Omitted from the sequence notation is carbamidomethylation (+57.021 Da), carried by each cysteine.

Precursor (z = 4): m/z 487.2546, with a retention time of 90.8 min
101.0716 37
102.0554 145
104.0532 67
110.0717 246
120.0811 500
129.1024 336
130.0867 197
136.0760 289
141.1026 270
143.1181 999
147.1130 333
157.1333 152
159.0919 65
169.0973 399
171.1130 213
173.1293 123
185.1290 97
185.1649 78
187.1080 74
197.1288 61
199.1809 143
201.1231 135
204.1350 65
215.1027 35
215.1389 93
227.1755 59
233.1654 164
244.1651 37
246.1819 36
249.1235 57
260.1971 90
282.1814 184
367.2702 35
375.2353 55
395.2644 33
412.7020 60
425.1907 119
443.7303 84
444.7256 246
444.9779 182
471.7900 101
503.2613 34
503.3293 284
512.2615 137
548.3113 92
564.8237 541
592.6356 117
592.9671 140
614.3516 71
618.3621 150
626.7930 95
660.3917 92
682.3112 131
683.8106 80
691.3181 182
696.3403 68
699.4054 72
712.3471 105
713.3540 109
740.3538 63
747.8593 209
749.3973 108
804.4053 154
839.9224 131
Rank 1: GIPALIENDHHMN(+0.98)SIRK
ID confidence: 99%
Modifications: deamidation on N13
Theoretical neutral mass: 1944.9840 Da
Protein match: Glycogen debranching enzyme (AGL, P35573)
Residues: 270-286
Species: Homo sapiens
Observed mass: 1944.989 Da
Assigned peaks: 102.0554 [E immonium]; 104.0532 [M immonium]; 110.0717 [H immonium]; 129.1024 [y(1)-18]; 130.0867 [y(1)-17]; 143.1181 [a(2)]; 147.1130 [y(1)]; 171.1130 [b(2)]; 282.1814 [int IPA]; 395.2644 [int IPAL]; 443.7303 [y(7)^2]; 444.7256 [y(15)^4]; 444.9779 [y(15)^4 M+1]; 503.2613 [y(8)-18^2]; 503.3293 [y(4)]; 512.2615 [y(8)^2]; 592.6356 [y(15)^3]; 592.9671 [y(15)^3 M+1]; 618.3621 [y(5)]; 626.7930 [y(10)^2]; 682.3112 [y(11)-18^2]; 691.3181 [y(11)^2]; 747.8593 [y(12)^2]; 749.3973 [y(6)]; 804.4053 [y(13)^2]; 839.9224 [y(14)^2]

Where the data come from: Species of origin: Homo sapiens. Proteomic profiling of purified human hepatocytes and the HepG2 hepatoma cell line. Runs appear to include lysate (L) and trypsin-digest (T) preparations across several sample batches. Sample details: method: Q Exactive, LC-MS/MS. enzyme=trypsin. Acquired with HCD fragmentation.